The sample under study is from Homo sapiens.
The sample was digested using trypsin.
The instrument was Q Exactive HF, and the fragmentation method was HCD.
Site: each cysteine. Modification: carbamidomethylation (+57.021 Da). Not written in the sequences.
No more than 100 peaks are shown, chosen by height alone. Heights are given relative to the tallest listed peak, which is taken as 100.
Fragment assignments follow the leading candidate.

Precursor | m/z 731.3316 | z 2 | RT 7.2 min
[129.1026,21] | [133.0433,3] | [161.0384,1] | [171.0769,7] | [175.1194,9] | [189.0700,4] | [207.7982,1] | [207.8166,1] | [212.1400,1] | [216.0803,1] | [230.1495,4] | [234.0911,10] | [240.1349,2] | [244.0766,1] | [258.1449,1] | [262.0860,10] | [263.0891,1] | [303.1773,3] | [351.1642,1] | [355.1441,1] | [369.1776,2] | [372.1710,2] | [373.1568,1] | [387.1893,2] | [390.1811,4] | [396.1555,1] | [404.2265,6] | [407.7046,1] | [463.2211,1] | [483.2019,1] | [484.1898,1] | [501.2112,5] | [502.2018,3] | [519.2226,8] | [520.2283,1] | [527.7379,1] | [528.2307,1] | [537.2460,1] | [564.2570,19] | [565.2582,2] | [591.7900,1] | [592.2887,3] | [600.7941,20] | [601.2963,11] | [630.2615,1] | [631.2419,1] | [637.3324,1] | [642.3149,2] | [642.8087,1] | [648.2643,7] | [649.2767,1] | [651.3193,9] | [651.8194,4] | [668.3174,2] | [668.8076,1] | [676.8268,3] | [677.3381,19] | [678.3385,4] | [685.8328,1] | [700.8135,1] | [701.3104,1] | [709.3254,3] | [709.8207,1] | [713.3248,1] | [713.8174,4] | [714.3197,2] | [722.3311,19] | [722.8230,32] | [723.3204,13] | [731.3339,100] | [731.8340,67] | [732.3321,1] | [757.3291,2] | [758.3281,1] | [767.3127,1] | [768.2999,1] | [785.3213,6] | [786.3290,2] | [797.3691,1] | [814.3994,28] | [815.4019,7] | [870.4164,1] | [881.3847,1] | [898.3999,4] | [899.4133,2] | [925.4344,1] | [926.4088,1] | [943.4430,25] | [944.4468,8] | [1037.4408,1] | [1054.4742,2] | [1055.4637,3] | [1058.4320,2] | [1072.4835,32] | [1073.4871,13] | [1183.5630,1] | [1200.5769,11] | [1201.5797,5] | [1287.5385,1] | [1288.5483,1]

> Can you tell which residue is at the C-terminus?
R, that is, arginine.

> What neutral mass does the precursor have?
1460.649 Da [(m/z − 1.00728) × 2].

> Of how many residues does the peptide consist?
Length: 11 residues.

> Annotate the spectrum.
175.1194 (y1); 303.1773 (y2); 404.2265 (y3); 564.2570 (y4); 677.3381 (y5); 814.3994 (y6); 407.7046 (y6++); 943.4430 (y7); 1072.4835 (y8); 1200.5769 (y9); 600.7941 (y9++); 651.3193 (y10++); 262.0860 (b2); 390.1811 (b3); 519.2226 (b4); 648.2643 (b5); 785.3213 (b6); 898.3999 (b7); 1058.4320 (b8); 1287.5385 (b10); 797.3691 (y6-NH3); 925.4344 (y7-H2O); 926.4088 (y7-NH3); 463.2211 (y7-H2O++); 1054.4742 (y8-H2O); 1055.4637 (y8-NH3); 527.7379 (y8-H2O++); 528.2307 (y8-NH3++); 1183.5630 (y9-NH3); 591.7900 (y9-H2O++); 592.2887 (y9-NH3++); 642.3149 (y10-H2O++); 642.8087 (y10-NH3++); 244.0766 (b2-H2O); 372.1710 (b3-H2O); 373.1568 (b3-NH3); 501.2112 (b4-H2O); 502.2018 (b4-NH3); 630.2615 (b5-H2O); 631.2419 (b5-NH3); 767.3127 (b6-H2O); 768.2999 (b6-NH3); 881.3847 (b7-NH3); 133.0433 (a1); 234.0911 (a2); 757.3291 (a6); 870.4164 (a7); 722.3311 (parent-H2O++); 722.8230 (parent-NH3++); 731.3339 (parent++); 212.1400 (int TK-H2O); 230.1495 (int TK); 240.1349 (int KE-H2O); 258.1449 (int KE); 369.1776 (int KEE-H2O); 387.1893 (int KEE); 263.0891 (b2 M+1); 520.2283 (b4 M+1); 565.2582 (y4 M+1); 601.2963 (y9++ M+1); 651.8194 (y10++ M+1); 678.3385 (y5 M+1); 723.3204 (parent-NH3++ M+1); 731.8340 (parent++ M+1); 732.3321 (parent++ M+2); 758.3281 (a6 M+1); 786.3290 (b6 M+1); 815.4019 (y6 M+1); 944.4468 (y7 M+1); 1073.4871 (y8 M+1); 1201.5797 (y9 M+1); 1288.5483 (b10 M+1)

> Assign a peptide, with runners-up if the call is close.
CTKEEHLCTQR
Reliability: confident, 99%

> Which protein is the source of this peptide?
Isoform 2 of Tropomyosin alpha-3 chain (TPM3, P06753-2), residues 226 to 236.

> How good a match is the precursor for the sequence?
Against the calculated m/z of 731.3323, the error is -0.9 ppm.

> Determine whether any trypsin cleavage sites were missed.
Missed after K3; count 1.

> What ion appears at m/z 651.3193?
m/z 651.3193 is due to y10++, that is, the last 10 residues (TKEEHLCTQR), charge 2+.